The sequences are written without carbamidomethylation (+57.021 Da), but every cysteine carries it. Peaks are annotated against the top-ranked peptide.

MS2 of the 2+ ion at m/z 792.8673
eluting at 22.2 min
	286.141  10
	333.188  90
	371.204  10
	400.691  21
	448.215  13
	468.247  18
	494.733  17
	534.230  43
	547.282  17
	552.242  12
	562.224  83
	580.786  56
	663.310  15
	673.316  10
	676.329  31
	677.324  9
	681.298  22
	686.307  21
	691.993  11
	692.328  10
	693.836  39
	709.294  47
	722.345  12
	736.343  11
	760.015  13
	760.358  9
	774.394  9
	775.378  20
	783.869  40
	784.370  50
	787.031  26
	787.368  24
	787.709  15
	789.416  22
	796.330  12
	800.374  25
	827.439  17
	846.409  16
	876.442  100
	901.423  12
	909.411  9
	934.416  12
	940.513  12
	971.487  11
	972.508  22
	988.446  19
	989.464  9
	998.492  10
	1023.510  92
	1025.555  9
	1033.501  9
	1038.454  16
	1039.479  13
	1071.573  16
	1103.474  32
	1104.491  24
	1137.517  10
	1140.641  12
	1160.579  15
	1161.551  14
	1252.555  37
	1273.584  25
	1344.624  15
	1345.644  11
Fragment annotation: 333.19 = y(3) +GTR; 448.22 = y(4) +D; 547.28 = y(5) +V; 676.33 = y(6) +E; 789.42 = y(7) +L; 876.44 = y(8) +S; 1023.51 = y(9) +F; 1160.58 = y(10) +H; 580.79 = y(10)(2+); 693.84 = y(12)(2+) +PE; 562.22 = b(5); 709.29 = b(6) +F; 796.33 = b(7) +S; 909.41 = b(8) +L; 1038.45 = b(9) +E; 1137.52 = b(10) +V; 1252.56 = b(11) +D; 534.23 = a(5); 681.30 = a(6); 783.87 = parent-H2O(2+); 784.37 = parent-H2O(2+) isotope
Candidate: [Gln->pyro-Glu]-QSPEHFSLEVDGTR (confidence 0.99)
Modified residues: cyclisation to pyroglutamate on the N-terminus
Molecular formula: C68H101N19O25
Theoretical neutral mass: 1583.7216 Da
Precursor mass error: -1.0 ppm
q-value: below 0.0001
Protein: DUF3445 domain-containing protein (MXAN_7111, Q1CWJ9)
Species: Myxococcus xanthus

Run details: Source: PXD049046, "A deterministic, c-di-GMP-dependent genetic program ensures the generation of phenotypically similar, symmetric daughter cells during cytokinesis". Sampled organism(s): Myxococcus xanthus. Recorded for this sample: material: cells; treatment: biotin 100 µM and cephalexin 35 µg/ml; time: 4 h; medium: 1% CTT liquid medium; extract: streptavidin enrichment of biotinylated proteins, on-bead tryptic digest. Cleavage enzyme: trypsin. Fragment spectra were generated by HCD and measured on Orbitrap Exploris 480.